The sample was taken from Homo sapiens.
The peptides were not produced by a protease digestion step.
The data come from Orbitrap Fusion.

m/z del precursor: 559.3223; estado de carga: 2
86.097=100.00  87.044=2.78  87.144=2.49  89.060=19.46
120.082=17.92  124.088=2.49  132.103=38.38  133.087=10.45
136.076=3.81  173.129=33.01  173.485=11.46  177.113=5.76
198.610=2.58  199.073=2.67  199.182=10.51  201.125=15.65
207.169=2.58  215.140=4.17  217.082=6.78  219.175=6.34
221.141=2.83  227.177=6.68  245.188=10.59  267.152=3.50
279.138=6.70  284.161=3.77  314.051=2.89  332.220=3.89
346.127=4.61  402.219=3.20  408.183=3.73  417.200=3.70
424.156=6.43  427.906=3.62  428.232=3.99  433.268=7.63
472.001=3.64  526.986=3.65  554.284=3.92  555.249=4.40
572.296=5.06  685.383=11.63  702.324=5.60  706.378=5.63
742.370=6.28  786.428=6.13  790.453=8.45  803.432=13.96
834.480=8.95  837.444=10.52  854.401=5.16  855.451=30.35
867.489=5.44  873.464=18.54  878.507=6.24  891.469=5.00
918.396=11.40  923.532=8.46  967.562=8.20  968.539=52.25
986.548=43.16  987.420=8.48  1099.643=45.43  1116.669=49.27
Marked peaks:
y1 +L: 132.103
y2 +L: 245.188
y3 +S: 332.220
y4 +T: 433.268
y8: 891.469
b2 +LL: 227.177
b5 +SEE: 572.296
b6 +L: 685.383
b7 +T: 786.428
b8 +S: 873.464
b9 +L: 986.548
b5-H2O: 554.284
b8-H2O: 855.451
b9-H2O: 968.539
a2: 199.182
SE-H2O internal: 199.073
LT internal: 215.140
SE internal: 217.082
SEE internal: 346.127
imm. L/I: 86.097
Proposed sequence: LLSEELTSLL
Estimated probability: 99%
Modifications: none
Molecular formula: C50H88N10O18
Calculated mass: 1116.6278 Da
Bond coverage: 6 of 9
Source protein: Vitamin K-dependent gamma-carboxylase (GGCX, P38435)
Location: 244-253
Observed mass: 1116.630 Da
Residues the ladder does not order: S3-E5
Likely co-fragmented peptide: SLSEFFEM(+15.99)L, 2+, precursor 559.76. Ions: b2 201.125, y2 279.138, y3 408.183, b4 417.200, y4 555.249, y5 702.324, y7 918.396, b8 987.420